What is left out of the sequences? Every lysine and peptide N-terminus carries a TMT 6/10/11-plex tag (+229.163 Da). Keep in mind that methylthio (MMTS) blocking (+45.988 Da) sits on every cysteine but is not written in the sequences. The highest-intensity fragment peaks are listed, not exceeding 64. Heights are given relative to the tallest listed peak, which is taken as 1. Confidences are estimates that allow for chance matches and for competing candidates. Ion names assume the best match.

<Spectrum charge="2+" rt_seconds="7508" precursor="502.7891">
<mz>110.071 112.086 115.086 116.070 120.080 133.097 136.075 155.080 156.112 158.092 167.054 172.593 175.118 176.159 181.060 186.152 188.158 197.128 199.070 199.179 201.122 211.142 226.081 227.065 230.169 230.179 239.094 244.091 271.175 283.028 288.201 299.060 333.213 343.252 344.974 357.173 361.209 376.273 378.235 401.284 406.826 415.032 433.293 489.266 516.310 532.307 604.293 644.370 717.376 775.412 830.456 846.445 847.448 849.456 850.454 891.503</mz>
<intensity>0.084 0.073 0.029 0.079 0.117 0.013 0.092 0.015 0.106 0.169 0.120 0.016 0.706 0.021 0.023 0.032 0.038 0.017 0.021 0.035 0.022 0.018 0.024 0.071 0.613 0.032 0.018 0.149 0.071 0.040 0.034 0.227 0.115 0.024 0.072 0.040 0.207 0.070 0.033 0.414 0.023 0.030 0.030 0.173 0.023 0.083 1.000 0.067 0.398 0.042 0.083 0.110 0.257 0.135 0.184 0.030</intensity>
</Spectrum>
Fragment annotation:
604.293 b4
175.118 y1
230.169 intact tag
401.284 y3
717.376 b5
361.209 b1
158.092 y1-NH3
244.091 internal DGA
333.213 a1
830.456 b6
112.086 Imm-R-NH3
271.175 y2-NH3
644.370 y6
357.173 internal DGAL
288.201 y2
Proposed sequence: MDGALLR (leaning)
Precursor neutral mass: 1003.564 Da

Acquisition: Species in the dataset: Mus musculus and Rattus norvegicus. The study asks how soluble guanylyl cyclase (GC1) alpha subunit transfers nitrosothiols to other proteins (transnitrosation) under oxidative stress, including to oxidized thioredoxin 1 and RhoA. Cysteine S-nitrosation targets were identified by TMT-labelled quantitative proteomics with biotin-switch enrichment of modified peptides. Protease for the digest: trypsin. The instrument used was Q Exactive HF.